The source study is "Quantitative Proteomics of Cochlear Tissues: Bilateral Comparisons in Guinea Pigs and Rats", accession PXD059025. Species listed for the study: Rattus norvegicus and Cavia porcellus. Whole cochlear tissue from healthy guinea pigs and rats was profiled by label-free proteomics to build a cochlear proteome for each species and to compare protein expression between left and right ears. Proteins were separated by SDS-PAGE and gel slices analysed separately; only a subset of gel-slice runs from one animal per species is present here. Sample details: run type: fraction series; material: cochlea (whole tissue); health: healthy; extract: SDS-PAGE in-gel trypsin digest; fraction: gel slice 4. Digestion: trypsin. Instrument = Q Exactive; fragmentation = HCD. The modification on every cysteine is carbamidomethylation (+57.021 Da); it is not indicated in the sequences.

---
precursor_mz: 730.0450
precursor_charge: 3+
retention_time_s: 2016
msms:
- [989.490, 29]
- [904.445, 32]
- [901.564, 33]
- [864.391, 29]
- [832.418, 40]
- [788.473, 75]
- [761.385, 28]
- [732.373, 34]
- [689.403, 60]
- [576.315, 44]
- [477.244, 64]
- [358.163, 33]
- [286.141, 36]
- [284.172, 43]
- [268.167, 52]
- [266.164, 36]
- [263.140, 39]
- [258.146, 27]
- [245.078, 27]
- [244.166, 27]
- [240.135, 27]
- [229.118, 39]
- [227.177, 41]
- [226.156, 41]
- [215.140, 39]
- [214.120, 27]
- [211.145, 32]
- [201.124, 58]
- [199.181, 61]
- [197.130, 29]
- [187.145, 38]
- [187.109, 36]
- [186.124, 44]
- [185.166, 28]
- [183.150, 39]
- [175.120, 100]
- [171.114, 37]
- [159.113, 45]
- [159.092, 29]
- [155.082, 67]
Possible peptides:
* LPGITADGREDLFVSDAFHK 90%
Modified residues: none
Monoisotopic mass: 2187.0960 Da
Mass error: +7.8 ppm
Matched intensity: 18%
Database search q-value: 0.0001
Measured neutral mass: 2187.113 Da
Residues the ladder does not order: L1-P2, T5-G8, R9-F18, H19-K20
Ion assignments: y(2) at 284.172, y(12)++ at 732.373, y(16)++ at 904.445, y(18)++ at 989.490, b(2) at 211.145, b(3) at 268.167, y(2)-H2O at 266.164, a(2) at 183.150